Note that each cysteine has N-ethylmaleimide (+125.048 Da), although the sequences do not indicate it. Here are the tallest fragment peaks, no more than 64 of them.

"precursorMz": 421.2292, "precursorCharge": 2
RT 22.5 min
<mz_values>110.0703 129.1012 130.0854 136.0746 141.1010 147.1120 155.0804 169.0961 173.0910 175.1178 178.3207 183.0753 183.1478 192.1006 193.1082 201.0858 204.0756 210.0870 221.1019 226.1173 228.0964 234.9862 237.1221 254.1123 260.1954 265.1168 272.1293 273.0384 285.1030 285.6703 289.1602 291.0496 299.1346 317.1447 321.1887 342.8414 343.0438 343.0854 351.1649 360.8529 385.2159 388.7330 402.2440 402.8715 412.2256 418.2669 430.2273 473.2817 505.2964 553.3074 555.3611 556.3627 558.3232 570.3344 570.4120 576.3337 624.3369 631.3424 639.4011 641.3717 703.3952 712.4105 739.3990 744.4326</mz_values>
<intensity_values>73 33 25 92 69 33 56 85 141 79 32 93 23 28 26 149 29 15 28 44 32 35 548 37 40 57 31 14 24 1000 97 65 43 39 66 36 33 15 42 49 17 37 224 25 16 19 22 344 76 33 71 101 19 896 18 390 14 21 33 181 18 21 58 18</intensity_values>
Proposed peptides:
* EAAPALNR	99%
Formula: C35H60N12O12
Backbone bonds with an ion: 7 of 7
Neutral mass: 840.444 Da
Fragment matches: internal AP-CO (141.1010), internal AP (169.0961), a2 (173.0910), y1 (175.1178), b2-H2O (183.0753), b2 (201.0858), b3-H2O (254.1123), y5++ (285.6703), y2 (289.1602), y6++ (321.1887), b4-H2O (351.1649), y3-NH3 (385.2159), y3 (402.2440), parent-H2O++ (412.2256), y4 (473.2817), y5 (570.3344), y6-NH3 (624.3369), y6 (641.3717), y7 (712.4105)
Looks chimeric with: TYASSALK (2+), giving y1 (147.1120), y2 (260.1954), b2 (265.1168), y4 (418.2669), y5 (505.2964), y6 (576.3337), y7 (739.3990)

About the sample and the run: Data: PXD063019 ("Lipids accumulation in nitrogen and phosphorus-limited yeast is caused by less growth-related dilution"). Species listed for the study: Yarrowia lipolytica and Rhodotorula toruloides. Experimental condition: strain: IFO0880; material: cells; method: label-free data-dependent acquisition, Orbitrap Fusion Lumos. The protease used was trypsin. Fragmentation used: HCD.